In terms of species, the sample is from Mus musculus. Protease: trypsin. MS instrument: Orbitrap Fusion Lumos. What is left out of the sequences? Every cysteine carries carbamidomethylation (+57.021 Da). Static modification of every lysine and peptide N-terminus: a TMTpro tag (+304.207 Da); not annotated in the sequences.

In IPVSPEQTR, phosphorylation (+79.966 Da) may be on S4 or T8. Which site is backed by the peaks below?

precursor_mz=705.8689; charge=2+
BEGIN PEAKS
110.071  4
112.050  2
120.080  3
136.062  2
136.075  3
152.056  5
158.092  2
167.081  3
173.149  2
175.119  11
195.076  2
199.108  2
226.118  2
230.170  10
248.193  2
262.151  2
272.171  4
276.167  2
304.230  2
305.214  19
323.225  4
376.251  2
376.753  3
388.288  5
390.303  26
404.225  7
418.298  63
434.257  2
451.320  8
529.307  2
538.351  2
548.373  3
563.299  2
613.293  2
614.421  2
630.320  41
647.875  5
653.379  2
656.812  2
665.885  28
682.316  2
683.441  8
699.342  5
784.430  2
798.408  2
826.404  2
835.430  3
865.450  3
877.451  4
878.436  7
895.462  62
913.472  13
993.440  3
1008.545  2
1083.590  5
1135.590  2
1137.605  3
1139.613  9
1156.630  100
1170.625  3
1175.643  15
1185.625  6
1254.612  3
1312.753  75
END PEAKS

With the modification on S4 there is a fit to y(2) at 276.167, y(3) at 404.225 and y(5) at 630.320; with it on T8 there is not. S4 carries the modification: IPVS[Phospho]PEQTR.

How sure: secure
Assigned peaks: 175.12 is y(1) +R; 276.17 is y(2) +T; 404.23 is y(3) +Q; 630.32 is y(5) +PE; 993.44 is y(8) +PVS[Phospho]; 418.30 is b(1) +I; 614.42 is b(3) +PV; 158.09 is y(1)-NH3; 613.29 is y(5)-NH3; 699.34 is y(6)-H3PO4; 798.41 is y(7)-H3PO4; 895.46 is y(8)-H3PO4; 683.44 is b(4)-H3PO4; 390.30 is a(1); 305.21 is tag ion